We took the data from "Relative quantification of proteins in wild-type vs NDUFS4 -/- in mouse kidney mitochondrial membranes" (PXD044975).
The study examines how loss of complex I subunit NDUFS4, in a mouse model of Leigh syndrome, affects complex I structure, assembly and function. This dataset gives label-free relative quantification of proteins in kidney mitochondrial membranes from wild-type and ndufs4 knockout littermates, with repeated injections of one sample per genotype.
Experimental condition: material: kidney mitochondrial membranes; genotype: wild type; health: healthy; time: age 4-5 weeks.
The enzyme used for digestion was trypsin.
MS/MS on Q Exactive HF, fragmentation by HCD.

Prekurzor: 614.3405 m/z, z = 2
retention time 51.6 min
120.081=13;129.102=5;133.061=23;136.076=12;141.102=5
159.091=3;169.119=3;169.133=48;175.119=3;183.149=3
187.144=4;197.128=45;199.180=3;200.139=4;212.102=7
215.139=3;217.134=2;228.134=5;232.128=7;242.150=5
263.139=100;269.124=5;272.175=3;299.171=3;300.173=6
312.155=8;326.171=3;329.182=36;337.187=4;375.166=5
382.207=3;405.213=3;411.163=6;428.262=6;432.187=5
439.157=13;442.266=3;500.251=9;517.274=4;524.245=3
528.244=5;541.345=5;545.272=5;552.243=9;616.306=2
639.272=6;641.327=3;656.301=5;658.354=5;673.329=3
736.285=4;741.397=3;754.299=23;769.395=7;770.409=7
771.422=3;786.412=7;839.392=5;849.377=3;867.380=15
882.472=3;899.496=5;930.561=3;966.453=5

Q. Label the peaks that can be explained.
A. y1 133.061, y2 232.128, y3 329.182, y4 442.266, b4 382.207, b5 545.272, b6 658.354, b7 786.412, b8 899.496, y3-NH3 312.155, b5-NH3 528.244, b6-NH3 641.327, b8-NH3 882.472, a5 517.274, internal GPN 269.124, internal PNY 375.166, internal YLQ 405.213, internal GPNY 432.187, internal PNYLQ 616.306, imm. Y 136.076

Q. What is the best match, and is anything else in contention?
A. LGPNYLQIPVN
Confidence in the match: 99%
Runners-up: none in contention

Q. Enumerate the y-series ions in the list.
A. y1, y2, y3 and y4.

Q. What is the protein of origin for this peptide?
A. Catalase (Cat, P24270), residues 366 to 376; number of other genes with the same peptide: 1.

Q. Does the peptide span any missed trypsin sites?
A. There are none.